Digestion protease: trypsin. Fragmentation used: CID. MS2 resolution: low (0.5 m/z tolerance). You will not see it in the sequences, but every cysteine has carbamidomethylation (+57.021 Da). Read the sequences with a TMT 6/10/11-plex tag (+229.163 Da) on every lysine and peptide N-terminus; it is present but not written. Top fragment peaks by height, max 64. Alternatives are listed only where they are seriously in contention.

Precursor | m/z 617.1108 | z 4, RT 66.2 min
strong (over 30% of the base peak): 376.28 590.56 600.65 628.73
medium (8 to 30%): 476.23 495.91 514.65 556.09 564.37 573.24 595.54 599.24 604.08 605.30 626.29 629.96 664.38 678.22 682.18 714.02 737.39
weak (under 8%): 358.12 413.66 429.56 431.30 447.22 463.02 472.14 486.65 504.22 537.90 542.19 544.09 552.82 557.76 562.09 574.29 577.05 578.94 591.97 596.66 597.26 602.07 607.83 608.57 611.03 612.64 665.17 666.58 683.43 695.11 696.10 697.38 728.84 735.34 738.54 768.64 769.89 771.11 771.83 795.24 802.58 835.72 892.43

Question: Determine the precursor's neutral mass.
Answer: Multiplying (m/z − 1.00728) by 4 gives a neutral mass of 2464.414 Da.

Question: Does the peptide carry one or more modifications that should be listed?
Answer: No, none.

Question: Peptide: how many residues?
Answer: It has 15 residues.

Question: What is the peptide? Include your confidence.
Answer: LEPIIEDAVEHEQKK (prob. 0.99)

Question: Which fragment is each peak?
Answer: 376.28 (y1 +K) | 495.91 (y4++ +EQK) | 564.37 (y5++ +H) | 628.73 (y6++ +E) | 678.22 (y7++ +V) | 714.02 (y8++ +A) | 514.65 (y9+++ +D) | 595.54 (y11+++ +IE) | 556.09 (b8++) | 664.38 (b4-H2O)

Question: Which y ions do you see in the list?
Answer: y1, y4, y5, y6, y7, y8, y9 and y11.

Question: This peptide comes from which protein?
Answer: Upstream-binding protein 1 (Ubp1, Q811S7), residues 276 to 290.